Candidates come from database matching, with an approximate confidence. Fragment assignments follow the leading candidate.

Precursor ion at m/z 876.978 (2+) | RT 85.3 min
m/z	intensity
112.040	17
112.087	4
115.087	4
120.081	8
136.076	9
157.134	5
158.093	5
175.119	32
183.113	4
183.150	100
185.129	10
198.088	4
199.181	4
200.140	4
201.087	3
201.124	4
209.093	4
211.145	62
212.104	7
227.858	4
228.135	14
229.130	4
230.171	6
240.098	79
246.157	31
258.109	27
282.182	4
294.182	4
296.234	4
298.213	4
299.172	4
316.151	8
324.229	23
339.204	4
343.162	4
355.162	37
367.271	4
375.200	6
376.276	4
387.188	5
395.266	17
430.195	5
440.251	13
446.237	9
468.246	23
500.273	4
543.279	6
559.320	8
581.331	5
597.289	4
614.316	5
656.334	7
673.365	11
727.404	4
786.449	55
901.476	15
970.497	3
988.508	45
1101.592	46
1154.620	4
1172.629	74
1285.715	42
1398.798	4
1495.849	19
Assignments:
112.087	immonium R-NH3
157.134	internal IA-CO
158.093	y1-NH3
175.119	y1
183.113	internal LS-H2O
183.150	internal PI-CO
185.129	internal IA
200.140	internal IN-CO
201.087	internal AE
201.124	internal LS
211.145	internal PI
228.135	internal IN
229.130	y2-NH3
240.098	b2-H2O
246.157	y2
258.109	b2
298.213	internal IIA
299.172	internal NLA
316.151	internal LSD
324.229	internal PII
339.204	internal QPI
343.162	internal DIN
355.162	b3
375.200	y3
387.188	internal ALSD
395.266	internal PIIA
430.195	internal SDIN
440.251	a4
446.237	y4
468.246	b4
559.320	y5
581.331	b5
656.334	y6-NH3
673.365	y6
786.449	y7
901.476	y8
970.497	y9-H2O
988.508	y9
1101.592	y10
1154.620	y11-H2O
1172.629	y11
1285.715	y12
1398.798	y13
1495.849	y14
Match: [+42.0106]-SQPIIALSDINLAEAR, high
Modifications: acetylation on the N-terminus; Elemental formula: C76H129N21O26; Calculated mass: 1751.9418 Da; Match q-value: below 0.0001; Protein match: Retrovirus-related Gag polyprotein from transposon 297 (gag, P20828); Residues: 2-17; Species: Drosophila melanogaster; Stretches of unproven order: S1-Q2

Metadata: The sample analysed here came from Drosophila melanogaster. EdU pulse (about 10 min) or thymidine chase (30 min), formaldehyde fixation, click biotinylation, streptavidin capture; trypsin digestion, TMT10plex labelling, MudPIT LC-MS/MS on Exploris 480 (embryos) or Q Exactive HF (S2 cells), Proteome Discoverer search results. Sample conditions: extract: iPOND streptavidin pull-down of EdU-labelled nascent chromatin; multiplexed conditions: EdU pulse and thymidine chase replicates. Proteins were subjected to digestion with trypsin. The fragmentation method was HCD.